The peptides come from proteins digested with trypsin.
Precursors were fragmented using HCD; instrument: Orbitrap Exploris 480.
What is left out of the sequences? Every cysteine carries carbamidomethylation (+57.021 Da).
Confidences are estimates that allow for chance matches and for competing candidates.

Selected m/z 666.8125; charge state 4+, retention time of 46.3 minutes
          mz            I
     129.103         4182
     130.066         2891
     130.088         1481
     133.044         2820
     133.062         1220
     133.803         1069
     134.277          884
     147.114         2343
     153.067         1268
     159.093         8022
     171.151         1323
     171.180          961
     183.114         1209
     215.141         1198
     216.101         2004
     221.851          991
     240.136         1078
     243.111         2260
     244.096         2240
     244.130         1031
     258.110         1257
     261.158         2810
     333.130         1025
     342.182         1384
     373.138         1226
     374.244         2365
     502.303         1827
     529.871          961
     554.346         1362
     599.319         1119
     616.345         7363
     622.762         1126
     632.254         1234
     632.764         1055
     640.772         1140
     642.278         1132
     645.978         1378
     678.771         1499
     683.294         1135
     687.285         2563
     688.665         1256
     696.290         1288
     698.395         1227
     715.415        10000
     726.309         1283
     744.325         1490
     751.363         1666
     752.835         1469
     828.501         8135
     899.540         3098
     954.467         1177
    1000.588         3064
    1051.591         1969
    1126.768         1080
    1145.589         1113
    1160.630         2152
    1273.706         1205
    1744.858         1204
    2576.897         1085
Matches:
1. EKDGETSGSQEDQLCTALVNQLNK (near certain)
Mods: only the fixed ones | Error: -5.1 ppm | Backbone bonds with an ion: 12 of 23 | Observed mass: 2663.221 Da
Fragment assignments:
- y1-18, 129.103
- y1-17, 130.088
- imm. C(cam), 133.044
- y1, 147.114
- internal SQ, 216.101
- b2-18, 240.136
- internal NQ, 243.111
- internal DQ, 244.096
- y2-17, 244.130
- internal QE, 258.110
- y2, 261.158
- internal VNQ, 342.182
- internal QED, 373.138
- y3, 374.244
- y4, 502.303
- y5-17, 599.319
- y5, 616.345
- b12^2, 632.254
- b6-18, 642.278
- b13-18^2, 687.285
- b13^2, 696.290
- y6-17, 698.395
- y6, 715.415
- b14-17^2, 744.325
- b14^2, 752.835
- y7, 828.501
- y8, 899.540
- y9, 1000.588
- y10, 1160.630
- y11, 1273.706